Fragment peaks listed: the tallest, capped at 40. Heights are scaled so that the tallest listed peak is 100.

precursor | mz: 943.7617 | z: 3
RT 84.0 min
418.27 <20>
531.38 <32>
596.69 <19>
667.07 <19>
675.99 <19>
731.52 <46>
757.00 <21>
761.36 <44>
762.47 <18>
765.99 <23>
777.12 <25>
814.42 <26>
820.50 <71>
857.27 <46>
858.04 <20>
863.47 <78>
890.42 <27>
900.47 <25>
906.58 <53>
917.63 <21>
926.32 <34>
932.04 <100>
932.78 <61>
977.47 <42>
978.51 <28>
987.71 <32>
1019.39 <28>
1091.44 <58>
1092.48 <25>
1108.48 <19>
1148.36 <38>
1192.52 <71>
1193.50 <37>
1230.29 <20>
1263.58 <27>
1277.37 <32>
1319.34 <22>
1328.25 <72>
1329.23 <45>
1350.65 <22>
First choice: [Acetyl]-AEENQNKYEETTSATNSETEIKDR
Certainty: secure, 99%
Explained intensity: 50%
Fragment annotation: 1328.25: b23++ | 1192.52: y10 | 1091.44: y9 | 761.36: y6 | 977.47: y8 | 1148.36: b9 | 1193.50: y10 M+1 | 531.38: y4 | 987.71: y17++ | 1277.37: b10 | 1019.39: b8 | 978.51: y8 M+1 | 1263.58: y11 | 890.42: y7 | 777.12: y14++ | 1092.48: y9 M+1 | 1350.65: y12 | 418.27: y3 | 1108.48: y19++ | 675.99: y12++ | 596.69: y10++ | 762.47: y6 M+1

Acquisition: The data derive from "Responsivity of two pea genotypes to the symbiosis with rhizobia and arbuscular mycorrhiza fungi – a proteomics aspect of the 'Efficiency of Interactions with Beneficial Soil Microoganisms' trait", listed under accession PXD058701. Organism(s): Lathyrus oleraceus. Recorded for this sample: strain: k-3358 (low responsive); material: root; treatment: Rhizobium leguminosarum bv. viciae RCAM 1026 + arbuscular mycorrhizal fungi; time: 4 weeks growth; medium: non-sterile soil. Cleaved with trypsin. Instrument: LTQ Orbitrap (fragmentation by CID). Fragment masses are of low resolution, good to about 0.5 m/z.